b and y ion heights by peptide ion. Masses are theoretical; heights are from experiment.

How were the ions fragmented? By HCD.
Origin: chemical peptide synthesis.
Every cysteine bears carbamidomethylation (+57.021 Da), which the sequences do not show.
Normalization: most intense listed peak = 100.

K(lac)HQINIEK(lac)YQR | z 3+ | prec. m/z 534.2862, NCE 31
175.1190 [100] y1
233.6241 [4] y3^2+
303.1775 [11] y2
333.6821 [11] y4^2+
338.1823 [19] b2
347.1876 [21] b5^2+
403.7296 [6] b6^2+
454.7455 [9] y6^2+
466.2408 [56] y3
579.3250 [14] b4
666.3569 [55] y4
693.3679 [38] b5
795.3995 [34] y5
806.4519 [9] b6
908.4836 [11] y6
935.4945 [12] b7
1022.5266 [2] y7

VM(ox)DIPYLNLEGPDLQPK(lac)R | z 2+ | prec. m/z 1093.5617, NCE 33
175.1190 [21] y1
247.1111 [39] b2
362.1380 [100] b3
472.2878 [42] y3
475.2221 [13] b4
600.3464 [8] y4
713.4304 [23] y5
735.3382 [4] b6
925.5101 [12] y7
982.5316 [45] y8
1111.5742 [20] y9
1224.6583 [15] y10
1338.7012 [25] y11
1451.7853 [5] y12
1711.9014 [32] y14

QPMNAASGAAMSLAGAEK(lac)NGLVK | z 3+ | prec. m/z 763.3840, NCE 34
147.1128 [35] y1
226.1186 [29] b2
246.1812 [14] y2
359.2653 [4] y3
416.2867 [13] y4
471.2020 [4] b4
530.3297 [20] y5
542.2391 [6] b5
700.3083 [6] b7
730.4457 [27] y6
757.3298 [14] b8
828.3669 [26] b9
859.4883 [27] y7
899.4040 [45] b10
930.5255 [15] y8
987.5469 [100] y9
1058.5841 [73] y10
1117.4764 [7] b12
1258.7002 [10] y12

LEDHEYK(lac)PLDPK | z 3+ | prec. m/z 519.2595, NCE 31
147.1128 [12] y1
243.1339 [3] b2
244.1656 [100] y2
248.1135 [1] b4^2+
359.1925 [3] y3
385.2263 [1] y6^2+
472.2766 [2] y4
494.2245 [3] b7^2+
495.2198 [4] b4
542.7509 [4] b8^2+
569.3293 [26] y5
599.8088 [2] y9^2+
624.2624 [16] b5
657.3223 [2] y10^2+
721.8436 [1] y11^2+
769.4454 [1] y6
787.3257 [12] b6
932.5088 [1] y7
987.4418 [17] b7
1061.5514 [1] y8

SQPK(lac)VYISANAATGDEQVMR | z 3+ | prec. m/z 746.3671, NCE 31
175.1190 [51] y1
216.0979 [55] b2
306.1594 [17] y2
313.1506 [12] b3
388.2029 [8] b6^2+
389.1816 [2] y6^2+
405.2278 [14] y3
417.6924 [2] y7^2+
444.7449 [3] b7^2+
468.2162 [2] y8^2+
488.2609 [12] b8^2+
523.7795 [3] b9^2+
533.2864 [62] y4
580.8010 [4] b10^2+
612.3351 [45] b5
616.3195 [4] b11^2+
631.7933 [2] y12^2+
662.3290 [31] y5
775.3985 [14] b6
777.3560 [10] y6
834.3774 [68] y7
852.9074 [2] b16^2+
888.4825 [16] b7
935.4251 [100] y8
966.4709 [6] b18^2+
975.5146 [1] b8
1006.4622 [61] y9
1046.5516 [7] b9
1077.4994 [13] y10
1191.5422 [9] y11
1262.5793 [11] y12
1349.6115 [4] y13
1625.7588 [2] y15
1724.8273 [1] y16

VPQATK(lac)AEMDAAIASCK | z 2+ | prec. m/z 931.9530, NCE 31
147.1128 [87] y1
197.1284 [75] b2
325.1870 [84] b3
394.1755 [1] y3
396.2242 [84] b4
449.2375 [12] b8^2+
465.2126 [5] y4
483.7228 [3] y9^2+
497.2718 [69] b5
607.7897 [27] b11^2+
643.3083 [15] b12^2+
683.8207 [7] y12^2+
697.3879 [60] b6
720.3709 [100] y7
768.4250 [61] b7
778.8849 [10] b15^2+
833.8924 [11] y15^2+
897.4677 [43] b8
1028.5081 [11] b9
1143.5350 [21] b10
1214.5721 [9] b11
1285.6093 [25] b12
1398.6934 [2] b13
1469.7305 [15] b14

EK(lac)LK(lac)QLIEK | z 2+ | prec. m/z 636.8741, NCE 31
147.1128 [96] y1
276.1554 [100] y2
330.1660 [53] b2
389.2395 [34] y3
415.7527 [7] y6^2+
442.7580 [3] b6^2+
443.2500 [4] b3
472.2948 [15] y7^2+
502.3235 [31] y4
572.3528 [1] y8^2+
630.3821 [69] y5
771.4247 [4] b5
830.4982 [77] y6
884.5088 [5] b6
943.5823 [97] y7
997.5928 [4] b7

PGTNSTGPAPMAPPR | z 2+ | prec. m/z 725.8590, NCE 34
155.0815 [22] b2
175.1190 [17] y1
256.1292 [23] b3
272.1717 [6] y2
369.2245 [58] y3
370.1721 [20] b4
440.2616 [14] y4
447.2367 [2] y9^2+
457.2041 [9] b5
558.2518 [2] b6
571.3021 [4] y5
615.2733 [2] b7
668.3549 [60] y6
739.3920 [8] y7
783.3632 [6] b9
836.4447 [63] y8
893.4662 [100] y9
994.5139 [53] y10
1011.4564 [2] b11
1081.5459 [36] y11
1179.5463 [3] b13
1195.5889 [21] y12
1296.6365 [9] y13
1353.6580 [17] y14

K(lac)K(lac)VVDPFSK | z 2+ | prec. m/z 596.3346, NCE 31
147.1128 [7] y1
234.1448 [41] y2
300.1918 [3] b4^2+
357.7053 [3] b5^2+
401.2395 [33] b2
478.2660 [100] y4
500.3079 [24] b3
593.2930 [10] y5
599.3763 [5] b4
692.3614 [17] y6
714.4033 [18] b5
791.4298 [34] y7
811.4560 [2] b6
958.5244 [3] b7
991.5459 [13] y8